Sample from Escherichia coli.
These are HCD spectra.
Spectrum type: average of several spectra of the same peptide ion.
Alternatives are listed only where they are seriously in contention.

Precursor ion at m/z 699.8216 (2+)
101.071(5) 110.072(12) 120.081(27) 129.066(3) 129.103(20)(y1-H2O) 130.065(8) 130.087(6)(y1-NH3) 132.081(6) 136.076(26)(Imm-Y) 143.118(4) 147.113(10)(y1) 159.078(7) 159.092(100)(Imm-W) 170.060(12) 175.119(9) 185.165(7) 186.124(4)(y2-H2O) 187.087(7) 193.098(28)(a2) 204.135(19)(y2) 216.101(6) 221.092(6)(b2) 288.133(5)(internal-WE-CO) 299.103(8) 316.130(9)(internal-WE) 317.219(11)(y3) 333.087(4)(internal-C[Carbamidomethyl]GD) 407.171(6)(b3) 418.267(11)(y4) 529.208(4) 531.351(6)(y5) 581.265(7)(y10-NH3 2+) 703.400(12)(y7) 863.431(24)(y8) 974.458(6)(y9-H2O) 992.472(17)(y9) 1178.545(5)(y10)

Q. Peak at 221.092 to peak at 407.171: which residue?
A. Gap: 186.079 | Match: tryptophan (W) | Residue mass: 186.079

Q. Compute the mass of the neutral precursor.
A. Mass (neutral) 1397.629 Da, computed as (m/z − 1.00728) × 2.

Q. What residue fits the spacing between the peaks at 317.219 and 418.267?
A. It works out to 101.048, which fits threonine (T) (residue mass 101.048).

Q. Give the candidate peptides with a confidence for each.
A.
* GYWEC[Carbamidomethyl]GDLTLGK - confident, 99%